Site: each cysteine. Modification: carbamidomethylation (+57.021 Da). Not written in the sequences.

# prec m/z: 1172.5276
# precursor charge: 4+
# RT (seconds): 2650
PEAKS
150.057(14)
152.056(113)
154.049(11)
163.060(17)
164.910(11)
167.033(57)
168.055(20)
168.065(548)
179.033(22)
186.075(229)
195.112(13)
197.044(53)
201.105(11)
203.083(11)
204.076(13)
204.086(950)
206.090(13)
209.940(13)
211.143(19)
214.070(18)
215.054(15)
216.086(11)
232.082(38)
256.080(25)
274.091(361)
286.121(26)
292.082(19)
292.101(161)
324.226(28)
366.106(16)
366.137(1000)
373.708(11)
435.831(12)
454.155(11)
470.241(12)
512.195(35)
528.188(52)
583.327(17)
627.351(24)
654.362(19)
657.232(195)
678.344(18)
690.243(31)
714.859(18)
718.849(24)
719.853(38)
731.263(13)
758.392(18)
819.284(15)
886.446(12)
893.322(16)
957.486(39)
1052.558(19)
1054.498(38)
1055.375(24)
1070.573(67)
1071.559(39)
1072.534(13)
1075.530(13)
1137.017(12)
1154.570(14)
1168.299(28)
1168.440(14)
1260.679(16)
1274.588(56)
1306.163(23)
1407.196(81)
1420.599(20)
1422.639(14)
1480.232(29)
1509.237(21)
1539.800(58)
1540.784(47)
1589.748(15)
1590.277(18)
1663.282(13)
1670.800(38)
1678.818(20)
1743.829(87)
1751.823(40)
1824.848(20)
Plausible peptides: no peptide assigned
Neutral mass: 4686.081 Da

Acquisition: The peptides result from digestion with trypsin. Fragmentation mode: HCD.